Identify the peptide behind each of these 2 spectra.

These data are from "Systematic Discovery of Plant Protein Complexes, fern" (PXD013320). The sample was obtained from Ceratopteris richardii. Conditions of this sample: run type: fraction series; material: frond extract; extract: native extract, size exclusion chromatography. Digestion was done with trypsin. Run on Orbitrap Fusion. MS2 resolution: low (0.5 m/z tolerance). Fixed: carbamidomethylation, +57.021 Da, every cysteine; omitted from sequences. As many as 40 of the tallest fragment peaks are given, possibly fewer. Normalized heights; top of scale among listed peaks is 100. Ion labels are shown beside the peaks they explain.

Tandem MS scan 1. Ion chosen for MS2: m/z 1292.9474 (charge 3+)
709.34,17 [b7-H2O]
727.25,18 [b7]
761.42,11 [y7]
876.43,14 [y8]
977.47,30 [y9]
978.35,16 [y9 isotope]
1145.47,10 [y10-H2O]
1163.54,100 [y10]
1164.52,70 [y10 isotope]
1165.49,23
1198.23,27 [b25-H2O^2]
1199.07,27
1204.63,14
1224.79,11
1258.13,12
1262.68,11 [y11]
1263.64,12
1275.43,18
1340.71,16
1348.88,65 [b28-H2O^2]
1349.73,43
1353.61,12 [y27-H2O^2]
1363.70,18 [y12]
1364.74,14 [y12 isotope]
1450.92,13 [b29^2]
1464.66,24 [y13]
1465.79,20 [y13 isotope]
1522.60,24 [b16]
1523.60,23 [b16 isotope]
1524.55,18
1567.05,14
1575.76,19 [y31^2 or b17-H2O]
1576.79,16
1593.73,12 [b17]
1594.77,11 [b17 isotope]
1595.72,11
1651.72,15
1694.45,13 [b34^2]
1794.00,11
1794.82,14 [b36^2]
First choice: M[Oxidation]TPQPGVPAEEAGAAVAAESSTGTWTTVWTDGLTSLDR (prob. 90%)
Theoretical neutral mass: 3875.8160 Da
Protein: Ribulose bisphosphate carboxylase large chain (rbcL, A0A097A054)
Position in protein: 42-79
Measured neutral mass: 3875.820 Da

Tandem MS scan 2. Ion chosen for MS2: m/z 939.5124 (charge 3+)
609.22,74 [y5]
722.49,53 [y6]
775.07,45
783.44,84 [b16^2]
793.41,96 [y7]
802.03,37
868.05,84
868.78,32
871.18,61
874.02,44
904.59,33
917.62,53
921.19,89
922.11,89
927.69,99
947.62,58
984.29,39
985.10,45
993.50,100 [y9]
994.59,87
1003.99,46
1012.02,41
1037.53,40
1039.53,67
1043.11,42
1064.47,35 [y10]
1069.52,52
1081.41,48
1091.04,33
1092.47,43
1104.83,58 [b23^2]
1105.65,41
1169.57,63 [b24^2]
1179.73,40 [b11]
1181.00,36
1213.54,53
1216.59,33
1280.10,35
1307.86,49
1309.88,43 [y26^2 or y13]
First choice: VVELIKPGMIVGLGTGSTASLAIEEM[Oxidation]GK (prob. 90%)
Theoretical neutral mass: 2815.5075 Da
Protein: ribose-5-phosphate isomerase (KP509_19G031100, A0A8T2SIX5)
Position in protein: 80-107
Measured neutral mass: 2815.515 Da